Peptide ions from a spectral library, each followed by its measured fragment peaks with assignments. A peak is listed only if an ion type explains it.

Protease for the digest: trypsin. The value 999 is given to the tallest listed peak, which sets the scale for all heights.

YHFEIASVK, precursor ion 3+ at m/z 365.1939
84.044 74 Imm-E-H2O
84.081 444 Imm-K-NH3
86.096 999 Imm-L/I
102.055 32 Imm-E
110.071 85 Imm-H
120.081 133 Imm-F
129.102 271 y(1)-H2O
130.086 210 y(1)-NH3
136.075 31 Imm-Y
147.113 261 y(1)
159.077 17 internal-AS
246.182 53 y(2)
273.136 17 a(2)
301.129 235 b(2)
333.214 102 y(3)
386.237 16 y(4)-H2O
404.250 128 y(4)
448.198 131 b(3)
577.238 89 b(4)
How sure: 99%

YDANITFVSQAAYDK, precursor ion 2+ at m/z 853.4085
120.081 85 Imm-F
129.102 80 y(1)-H2O
136.076 612 Imm-Y
147.113 150 y(1)
186.088 233 internal-AN
187.072 43 internal-DA
251.102 232 a(2)
262.141 81 y(2)
279.098 574 b(2)
287.135 59 internal-SQA
299.170 69 internal-ANI
301.114 224 internal-DAN
350.134 288 b(3)
358.175 39 internal-SQAA
414.200 74 internal-DANI
425.202 190 y(3)
436.184 46 a(4)
464.179 379 b(4)
496.239 213 y(4)
549.265 144 y(5)-H2O
560.233 62 b(5)-NH3
567.278 201 y(5)
577.262 183 b(5)
670.324 46 y(12)-NH3 2+
782.367 538 y(7)
881.431 292 y(8)
1028.510 453 y(9)
1129.549 999 y(10)
1242.638 147 y(11)
1356.686 67 y(12)
How sure: 99%

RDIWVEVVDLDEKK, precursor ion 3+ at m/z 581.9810
129.102 740 y(1)-H2O
130.086 69 y(1)-NH3
147.113 279 y(1)
159.092 122 Imm-W
272.137 113 b(2)
275.208 80 y(2)
385.218 155 b(3)
386.240 65 y(3)-H2O
519.280 87 y(4)
571.298 542 b(4)
642.369 90 a(5)
670.362 523 b(5)
747.387 471 y(6)
799.410 999 b(6)
846.455 546 y(7)
898.476 361 b(7)
945.525 132 y(8)
How sure: 99%

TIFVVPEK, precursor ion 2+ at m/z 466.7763
70.065 56 Imm-P
72.081 472 Imm-V
74.060 46 a(1)
84.044 21 Imm-E-H2O
84.081 31 Imm-K-NH3
86.096 186 Imm-L/I
120.081 91 Imm-F
129.102 53 y(1)-H2O
130.086 25 y(1)-NH3
147.113 106 y(1)
187.144 999 a(2)
197.128 17 b(2)-H2O
199.107 27 internal-PE-CO
215.139 138 b(2)
219.149 75 internal-FV-CO
227.102 80 internal-PE
247.144 100 internal-FV
258.145 19 y(2)-H2O
276.155 22 y(2)
355.198 23 y(3)-H2O
373.208 494 y(3)
472.275 96 y(4)
571.348 32 y(5)
718.412 128 y(6)
How sure: 99%

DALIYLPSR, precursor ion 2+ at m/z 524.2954
86.096 999 Imm-L/I
88.039 18 a(1)
136.076 51 Imm-Y
159.076 127 a(2)
175.119 49 y(1)
187.071 365 b(2)
199.181 82 internal-LI-CO
227.176 19 internal-LI
249.160 48 internal-IY-CO
272.160 58 a(3)
277.154 15 internal-IY
300.155 273 b(3)
342.176 125 y(3)-NH3
359.203 149 y(3)
413.239 16 b(4)
472.287 126 y(4)
635.351 607 y(5)
748.434 276 y(6)
How sure: 99%

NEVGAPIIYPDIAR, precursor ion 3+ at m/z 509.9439
129.102 99 internal-VG-CO
136.076 999 Imm-Y
157.097 34 internal-VG
158.093 30 y(1)-NH3
175.119 224 y(1)
183.149 152 internal-PI-CO
211.144 139 internal-PI
213.087 109 internal-PD
216.098 89 a(2)
226.082 52 b(2)-H2O
226.119 29 internal-GAP
229.129 22 y(2)-NH3
244.093 188 b(2)
246.156 38 y(2)
315.168 23 a(3)
324.227 39 internal-PII
325.187 29 internal-VGAP
326.170 58 internal-PDI
339.203 38 internal-GAPI
343.161 80 b(3)
359.240 324 y(3)
383.156 28 b(4)-NH3
397.208 22 internal-PDIA
400.183 44 b(4)
443.225 29 a(5)
454.191 29 b(5)-NH3
457.242 29 y(4)-NH3
471.220 147 b(5)
474.267 155 y(4)
554.297 41 y(5)-NH3
568.273 46 b(6)
571.319 752 y(5)
653.361 23 a(7)
664.330 43 b(7)-NH3
681.354 65 b(7)
734.382 273 y(6)
777.415 21 b(8)-NH3
847.467 122 y(7)
How sure: 99%